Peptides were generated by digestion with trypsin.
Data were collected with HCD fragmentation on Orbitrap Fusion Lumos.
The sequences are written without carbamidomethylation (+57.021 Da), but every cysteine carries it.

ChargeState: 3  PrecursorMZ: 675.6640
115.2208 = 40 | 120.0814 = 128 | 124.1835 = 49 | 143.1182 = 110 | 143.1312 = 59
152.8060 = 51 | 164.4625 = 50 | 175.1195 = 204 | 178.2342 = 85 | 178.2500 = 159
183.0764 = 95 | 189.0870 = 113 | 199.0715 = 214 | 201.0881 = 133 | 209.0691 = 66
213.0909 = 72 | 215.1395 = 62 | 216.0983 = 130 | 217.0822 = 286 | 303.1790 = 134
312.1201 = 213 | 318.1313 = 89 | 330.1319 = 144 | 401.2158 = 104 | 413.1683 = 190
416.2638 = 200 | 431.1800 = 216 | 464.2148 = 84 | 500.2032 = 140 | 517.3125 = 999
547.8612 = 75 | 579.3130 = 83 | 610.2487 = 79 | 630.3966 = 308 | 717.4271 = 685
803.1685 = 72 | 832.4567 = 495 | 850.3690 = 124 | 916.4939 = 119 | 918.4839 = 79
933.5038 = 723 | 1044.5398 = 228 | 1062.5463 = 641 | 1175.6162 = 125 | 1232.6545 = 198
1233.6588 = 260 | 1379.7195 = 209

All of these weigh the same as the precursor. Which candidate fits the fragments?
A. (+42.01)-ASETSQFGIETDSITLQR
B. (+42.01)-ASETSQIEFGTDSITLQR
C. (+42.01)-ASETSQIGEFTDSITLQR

Best fit: A
Matched b and y ions: 15 for A, 12 for B and 12 for C.

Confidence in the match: 0.99
Peaks accounted for: {"y1": 175.1195, "y2": 303.1790, "y3": 416.2638, "y4": 517.3125, "y5": 630.3966, "y6": 717.4271, "y7": 832.4567, "y8": 933.5038, "y9": 1062.5463, "y11": 1232.6545, "y12": 1379.7195, "b2": 201.0881, "b3": 330.1319, "b4": 431.1800, "b8": 850.3690, "y9-18": 1044.5398, "y10-18^2": 579.3130, "b2-18": 183.0764, "b3-18": 312.1201, "b4-18": 413.1683, "b5-18": 500.2032, "internal TS": 189.0870, "internal SE-18": 199.0715, "internal IT": 215.1395, "internal SQ": 216.0983, "internal SE": 217.0822, "internal SET": 318.1313, "internal TSQF": 464.2148, "imm. F": 120.0814, "y11 isotope": 1233.6588}